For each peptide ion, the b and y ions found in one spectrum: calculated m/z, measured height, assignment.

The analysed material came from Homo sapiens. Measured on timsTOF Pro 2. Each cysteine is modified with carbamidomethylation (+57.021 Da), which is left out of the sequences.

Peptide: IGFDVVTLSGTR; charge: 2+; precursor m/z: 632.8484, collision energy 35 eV
318.181 50 b3
333.188 65 y3
420.220 21 y4
433.208 49 b4
532.277 36 b5
533.304 24 y5
631.345 24 b6
634.352 34 y6
732.393 52 b7
733.420 100 y7
832.489 22 y8
845.477 12 b8
947.516 80 y9
1094.584 41 y10
1151.605 71 y11

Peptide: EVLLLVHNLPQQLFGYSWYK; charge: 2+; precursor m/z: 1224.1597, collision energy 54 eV
568.370 72 b5
583.287 78 y4
667.439 100 b6
803.372 63 y6
804.498 89 b7
918.541 76 b8
950.441 34 y7
1031.625 51 b9
1416.695 54 y11
1643.822 41 y13

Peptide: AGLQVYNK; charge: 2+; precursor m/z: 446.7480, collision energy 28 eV
261.156 52 y2
370.208 47 b4
424.219 100 y3
523.287 75 y4
632.340 30 b6
651.346 70 y5
764.430 52 y6
821.452 60 y7

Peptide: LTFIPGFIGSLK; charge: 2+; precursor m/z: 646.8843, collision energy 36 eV
260.197 24 y2
347.229 25 y3
362.207 23 b3
404.250 21 y4
475.292 30 b4
517.334 39 y5
664.403 24 y6
721.424 10 y7
818.477 100 y8
889.518 11 b8
931.561 32 y9
1033.572 17 b10
1078.630 19 y10
1179.677 10 y11

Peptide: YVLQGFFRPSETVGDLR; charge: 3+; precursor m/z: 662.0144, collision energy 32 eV
263.139 68 b2
638.836 83 y11(2+)
660.367 54 y6
712.370 96 y12(2+)
713.362 60 b12(2+)
740.881 48 y13(2+)
804.910 89 y14(2+)
848.920 53 b15(2+)
861.452 76 y15(2+)
910.986 100 y16(2+)
973.495 56 y9

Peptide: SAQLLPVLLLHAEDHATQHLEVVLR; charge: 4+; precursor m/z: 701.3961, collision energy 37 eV
287.135 30 b3
387.271 25 y3
400.219 90 b4
486.340 48 y4
497.296 18 y8(2+)
513.303 12 b5
547.819 33 y9(2+)
583.338 49 y10(2+)
615.382 23 y5
628.890 12 b12(2+)
651.867 39 y11(2+)
693.411 34 b13(2+)
709.381 30 y12(2+)
709.424 24 b7
728.466 36 y6
773.902 28 y13(2+)
809.421 31 y14(2+)
822.508 7 b8
865.525 31 y7
877.950 39 y15(2+)
934.492 38 y16(2+)
969.526 31 b18(2+)
991.034 100 y17(2+)
993.584 21 y8
1047.576 46 y18(2+)
1094.597 13 b20(2+)
1094.632 24 y9
1097.111 19 y19(2+)
1145.637 59 y20(2+)
1302.728 31 y11
1417.755 3 y12
1617.834 8 y14

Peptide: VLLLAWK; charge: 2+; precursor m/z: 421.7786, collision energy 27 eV
213.160 100 b2
333.192 95 y2
404.229 59 y3
517.313 84 y4
630.397 62 y5
743.481 75 y6

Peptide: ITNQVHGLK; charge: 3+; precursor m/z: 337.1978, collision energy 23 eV
260.197 100 y2
317.218 68 y3
398.227 68 y7(2+)
448.751 82 y8(2+)
454.277 68 y4
553.346 55 y5
681.404 75 y6
750.389 85 b7
795.447 79 y7

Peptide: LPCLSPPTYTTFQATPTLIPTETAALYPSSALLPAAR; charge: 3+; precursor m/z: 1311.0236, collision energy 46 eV
414.246 100 y4
527.330 67 y5
798.483 27 y8
914.994 77 y18(2+)
982.568 23 y10
1029.507 37 b9
1145.631 61 y11
1501.837 17 y15
1678.815 65 b15

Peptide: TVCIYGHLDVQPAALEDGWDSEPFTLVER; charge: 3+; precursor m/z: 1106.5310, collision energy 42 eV
304.162 27 y2
361.154 38 b3
403.230 80 y3
431.245 81 y7(2+)
516.314 56 y4
617.362 46 y5
643.814 61 b11(2+)
689.836 100 y11(2+)
692.340 42 b12(2+)
727.858 38 b13(2+)
763.377 66 b14(2+)
764.430 48 y6
775.860 67 y13(2+)
819.919 86 b15(2+)
840.381 46 y14(2+)
861.483 52 y7
884.440 57 b16(2+)
896.923 66 y15(2+)
932.442 54 y16(2+)
941.954 55 b17(2+)
970.465 65 b18(2+)
990.525 32 y8
1016.487 39 y18(2+)
1059.493 39 b9
1063.504 75 b19(2+)
1077.557 63 y9
1080.516 61 y19(2+)
1121.018 46 b20(2+)
1130.050 73 y20(2+)
1158.561 27 b10
1164.534 22 b21(2+)
1192.584 37 y10
1229.055 82 b22(2+)
1286.620 38 b11
1378.664 18 y11
1435.685 45 y12
1454.710 46 b13
1458.182 23 b26(2+)
1507.716 80 b27(2+)
1525.747 16 b14
1550.712 42 y13
1679.755 7 y14

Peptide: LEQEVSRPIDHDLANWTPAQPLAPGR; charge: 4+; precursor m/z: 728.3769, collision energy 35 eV
305.687 70 y6(2+)
329.193 32 y3
400.230 58 y4
453.761 100 y9(2+)
513.314 32 y5
599.304 28 b5
610.367 67 y6
652.833 51 b11(2+)
710.347 33 b12(2+)
738.426 27 y7
809.463 25 y8
842.437 30 b7
859.429 64 b15(2+)
906.516 71 y9
929.963 38 y17(2+)
952.469 51 b16(2+)
1002.992 62 b17(2+)
1052.573 34 b9
1087.037 53 b19(2+)
1151.067 35 b20(2+)

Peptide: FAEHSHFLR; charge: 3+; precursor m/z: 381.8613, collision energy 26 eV
288.203 51 y2
398.714 100 y6(2+)
435.271 64 y3
463.236 7 y7(2+)
498.754 98 y8(2+)
572.330 58 y4
659.362 73 y5
796.421 33 y6
925.464 23 y7